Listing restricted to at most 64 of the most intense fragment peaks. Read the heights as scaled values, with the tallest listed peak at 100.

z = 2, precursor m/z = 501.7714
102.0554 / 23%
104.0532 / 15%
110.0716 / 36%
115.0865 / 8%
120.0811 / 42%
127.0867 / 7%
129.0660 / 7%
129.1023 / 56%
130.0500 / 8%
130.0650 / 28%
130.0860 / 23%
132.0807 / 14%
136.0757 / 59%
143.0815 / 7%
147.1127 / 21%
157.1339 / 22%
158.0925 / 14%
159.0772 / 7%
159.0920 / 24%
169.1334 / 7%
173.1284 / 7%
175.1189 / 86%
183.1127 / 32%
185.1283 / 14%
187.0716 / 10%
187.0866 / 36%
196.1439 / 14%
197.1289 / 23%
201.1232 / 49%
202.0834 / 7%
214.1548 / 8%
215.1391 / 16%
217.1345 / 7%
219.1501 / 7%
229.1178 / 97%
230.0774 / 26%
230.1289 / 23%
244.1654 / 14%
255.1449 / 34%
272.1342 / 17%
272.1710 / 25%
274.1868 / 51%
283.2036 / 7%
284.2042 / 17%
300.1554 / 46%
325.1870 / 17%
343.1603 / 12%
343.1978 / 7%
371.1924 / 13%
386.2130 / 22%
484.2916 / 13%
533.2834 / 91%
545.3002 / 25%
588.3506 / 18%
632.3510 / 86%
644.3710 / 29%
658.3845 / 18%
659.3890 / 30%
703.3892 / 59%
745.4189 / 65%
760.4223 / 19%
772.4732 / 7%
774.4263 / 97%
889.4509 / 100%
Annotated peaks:
889.4509	y8
229.1178	b2
774.4263	y7
533.2834	y4
632.3510	y5
175.1189	y1
703.3892	y6
201.1232	a2
300.1554	b3
120.0811	F immonium
255.1449	y2-NH3
272.1710	y2
386.2130	y3
158.0925	y1-NH3
371.1924	b4
187.0716	int DA
115.0865	int AA-CO
159.0772	int DA-CO
343.1978	a4
143.0815	int AA
What it could be:
1) IDAAVFNPR [confident, 99%]
Modifications: none | Molecular formula: C45H71N13O13 | Monoisotopic mass: 1001.5294 Da | Mass error: -1.2 ppm | Intensity explained: 49% | Bond coverage: 8 of 8 | Species: Homo sapiens | Order not shown by the fragments: none

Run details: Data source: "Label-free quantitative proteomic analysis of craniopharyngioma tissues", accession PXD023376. The sample comes from Homo sapiens. Recorded for this sample: material: tumor tissue; clinical group: adamantinomatous craniopharyngioma. Digestion: trypsin. Fragmentation was carried out by HCD, with Q Exactive Plus as the instrument.